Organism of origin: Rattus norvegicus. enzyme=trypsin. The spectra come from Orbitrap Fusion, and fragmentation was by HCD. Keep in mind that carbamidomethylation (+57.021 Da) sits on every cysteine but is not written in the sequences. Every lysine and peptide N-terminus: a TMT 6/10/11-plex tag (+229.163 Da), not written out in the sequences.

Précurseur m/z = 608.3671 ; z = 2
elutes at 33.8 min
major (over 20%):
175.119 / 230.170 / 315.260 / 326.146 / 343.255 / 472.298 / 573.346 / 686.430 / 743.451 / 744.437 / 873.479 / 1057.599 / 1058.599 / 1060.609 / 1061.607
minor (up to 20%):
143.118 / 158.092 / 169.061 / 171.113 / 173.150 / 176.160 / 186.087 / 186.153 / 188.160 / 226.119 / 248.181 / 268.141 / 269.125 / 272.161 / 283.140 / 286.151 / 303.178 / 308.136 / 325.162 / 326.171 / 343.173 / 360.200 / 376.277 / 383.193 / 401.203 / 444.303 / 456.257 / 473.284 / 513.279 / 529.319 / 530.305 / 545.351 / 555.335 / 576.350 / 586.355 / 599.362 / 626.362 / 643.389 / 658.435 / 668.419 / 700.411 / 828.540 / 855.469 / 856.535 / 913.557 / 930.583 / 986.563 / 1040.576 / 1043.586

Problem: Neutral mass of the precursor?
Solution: By the relation M = (m/z − 1.00728) × 2, M is 1214.720 Da.

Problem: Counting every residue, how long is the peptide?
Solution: Residue count: 9.

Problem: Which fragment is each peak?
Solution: internal-LG-CO = 143.118, y1-NH3 = 158.092, internal-LG = 171.113, y1 = 175.119, internal-GQ = 186.087, whole tag = 230.170, internal-TLG = 272.161, y2-NH3 = 286.151, y2 = 303.178, a1 = 315.260, y3-NH3 = 343.173, b1 = 343.255, y3 = 360.200, internal-ETLG = 401.203, a2 = 444.303, y4-NH3 = 456.257, b2 = 472.298, y4 = 473.284, y5-NH3 = 513.279, y5 = 530.305, a3 = 545.351, b3-H2O = 555.335, b3 = 573.346, precursor-H2O++ = 599.362, y6-NH3 = 626.362, y6 = 643.389, a4 = 658.435, b4-H2O = 668.419, b4 = 686.430, b5 = 743.451, y7 = 744.437, a6 = 828.540, y8-H2O = 855.469, b6 = 856.535, y8 = 873.479, b7 = 913.557

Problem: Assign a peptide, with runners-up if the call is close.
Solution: LETLGIGQR
Est. probability: 99%